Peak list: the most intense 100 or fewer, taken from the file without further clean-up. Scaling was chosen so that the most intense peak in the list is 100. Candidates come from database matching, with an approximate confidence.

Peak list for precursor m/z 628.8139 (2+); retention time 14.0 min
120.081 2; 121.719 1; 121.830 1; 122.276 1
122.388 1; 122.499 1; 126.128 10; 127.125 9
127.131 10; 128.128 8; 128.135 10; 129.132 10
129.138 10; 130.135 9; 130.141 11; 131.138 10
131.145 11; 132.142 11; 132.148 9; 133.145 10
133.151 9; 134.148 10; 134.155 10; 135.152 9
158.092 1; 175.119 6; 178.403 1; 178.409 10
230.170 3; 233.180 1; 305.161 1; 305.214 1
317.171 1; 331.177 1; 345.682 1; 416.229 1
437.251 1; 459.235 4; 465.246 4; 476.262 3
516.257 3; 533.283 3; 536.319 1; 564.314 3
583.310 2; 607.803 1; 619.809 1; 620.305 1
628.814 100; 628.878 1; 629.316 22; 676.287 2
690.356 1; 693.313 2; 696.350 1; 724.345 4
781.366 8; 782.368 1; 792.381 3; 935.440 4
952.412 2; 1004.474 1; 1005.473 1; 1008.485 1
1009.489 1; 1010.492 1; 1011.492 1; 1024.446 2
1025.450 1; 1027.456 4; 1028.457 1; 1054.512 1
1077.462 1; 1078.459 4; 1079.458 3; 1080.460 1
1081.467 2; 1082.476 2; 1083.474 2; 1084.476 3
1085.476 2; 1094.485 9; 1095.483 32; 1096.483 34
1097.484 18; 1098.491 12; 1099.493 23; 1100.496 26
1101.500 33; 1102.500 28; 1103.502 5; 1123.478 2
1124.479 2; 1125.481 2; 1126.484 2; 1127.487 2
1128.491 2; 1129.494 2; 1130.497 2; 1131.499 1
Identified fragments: 175.119: y1+ | 476.262: y4+ | 533.283: y5+ | 693.313: y6+ | 792.381: y7+ | 465.246: b1+ | 564.314: b2+ | 724.345: b3+ | 781.366: b4+ | 935.440: b6+ | 158.092: y1-NH3+ | 305.161: y2-NH3+ | 459.235: y4-NH3+ | 516.257: y5-NH3+ | 676.287: y6-NH3+ | 437.251: a1+ | 536.319: a2+ | 696.350: a3+ | 619.809: prec-H2O++ | 628.814: prec++ | 120.081: F immonium | 305.214: cleaved tag | 126.128: tag reporter | 127.125: tag reporter | 127.131: tag reporter | 128.128: tag reporter | 128.135: tag reporter | 129.132: tag reporter | 129.138: tag reporter | 130.135: tag reporter | 130.141: tag reporter | 131.138: tag reporter | 131.145: tag reporter | 132.142: tag reporter | 132.148: tag reporter | 133.145: tag reporter | 133.151: tag reporter | 134.148: tag reporter | 134.155: tag reporter | 135.152: tag reporter | 620.305: prec-H2O++ M+1 | 629.316: prec++ M+1 | 782.368: b4+ M+1
Possible peptides: {"[+304.2071]-C[+57.0215]VC[+57.0215]GPGFR": 0.99}
Chemical formula: C47[13C]7H86N14[15N]2O14S2
Monoisotopic mass: 1255.6126 Da
Precursor mass error: +0.5 ppm
Intensity explained: 54%
Bond coverage: 6 of 7
Protein match: Latent-transforming growth factor beta-binding protein 4 (LTBP4, Q8N2S1)
Location: 612-619
Protein's organism: Homo sapiens
Observed mass: 1255.613 Da
Order taken from the database: P5-G6

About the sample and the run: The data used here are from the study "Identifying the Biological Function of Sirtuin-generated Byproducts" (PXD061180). The sample was taken from Homo sapiens. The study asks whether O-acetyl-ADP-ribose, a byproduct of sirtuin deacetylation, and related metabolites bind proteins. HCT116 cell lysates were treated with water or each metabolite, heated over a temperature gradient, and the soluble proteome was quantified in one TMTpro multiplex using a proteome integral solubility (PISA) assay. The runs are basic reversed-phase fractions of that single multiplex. Sample conditions: strain: HCT116; material: cell lysate; extract: soluble fraction after 48-58 °C heat gradient; multiplexed treatments: water control, O-acetyl-ADP-ribose, ADP-ribose, nicotinamide, NAD, AMP (1 mM each). Cleaved with trypsin. Acquisition details: instrument Orbitrap Fusion Lumos, fragmentation HCD.